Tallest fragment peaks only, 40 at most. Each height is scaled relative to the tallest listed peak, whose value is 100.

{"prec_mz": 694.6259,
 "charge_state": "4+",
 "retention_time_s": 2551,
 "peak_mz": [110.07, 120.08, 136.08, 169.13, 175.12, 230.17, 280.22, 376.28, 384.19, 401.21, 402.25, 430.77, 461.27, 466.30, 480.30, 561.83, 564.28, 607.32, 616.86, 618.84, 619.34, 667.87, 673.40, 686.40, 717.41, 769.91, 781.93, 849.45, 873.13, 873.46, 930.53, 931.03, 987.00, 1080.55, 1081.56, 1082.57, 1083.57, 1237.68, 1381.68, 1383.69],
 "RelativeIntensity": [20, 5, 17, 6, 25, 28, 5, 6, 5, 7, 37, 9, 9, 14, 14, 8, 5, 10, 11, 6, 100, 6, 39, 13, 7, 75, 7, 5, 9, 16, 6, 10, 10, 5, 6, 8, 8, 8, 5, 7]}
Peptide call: (+229.16)-K(+229.16)TDGVYDPVEYEK(+229.16)YPER
Match confidence: confident
Modifications: a TMT 6/10/11-plex tag on the N-terminus, a TMT 6/10/11-plex tag on K1 and a TMT 6/10/11-plex tag on K13; Monoisotopic mass: 2774.4735 Da; Mass error: +0.3 ppm; Intensity explained: 65%; Backbone bonds with an ion: 12 of 16; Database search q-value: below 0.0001; From protein: Alpha-aminoadipic semialdehyde synthase, mitochondrial (Aass, Q99K67); Species: Mus musculus; Observed mass: 2774.474 Da; Residues the ladder does not order: K1-D3, Y11-E12, P15-E16
Fragment assignments: 136.08 -> immonium Y, 175.12 -> y1, 230.17 -> tag ion, 384.19 -> y3-NH3, 401.21 -> y3, 402.25 -> b3++, 430.77 -> b4++, 461.27 -> y5++, 480.30 -> b5++, 561.83 -> b6++, 564.28 -> y4, 607.32 -> y7++, 619.34 -> b7++, 667.87 -> b8++, 717.41 -> b9++, 769.91 -> y10++, 781.93 -> b10++, 987.00 -> y14++, 1237.68 -> b7

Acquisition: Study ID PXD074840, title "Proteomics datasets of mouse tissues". Organism of origin: Mus musculus. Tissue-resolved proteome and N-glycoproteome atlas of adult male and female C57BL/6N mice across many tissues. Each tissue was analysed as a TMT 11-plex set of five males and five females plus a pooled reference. Experimental condition: strain: C57BL/6N; sex: male and female mixed in TMT set. Proteolysis: trypsin. Data were collected with HCD fragmentation on Orbitrap Exploris 240.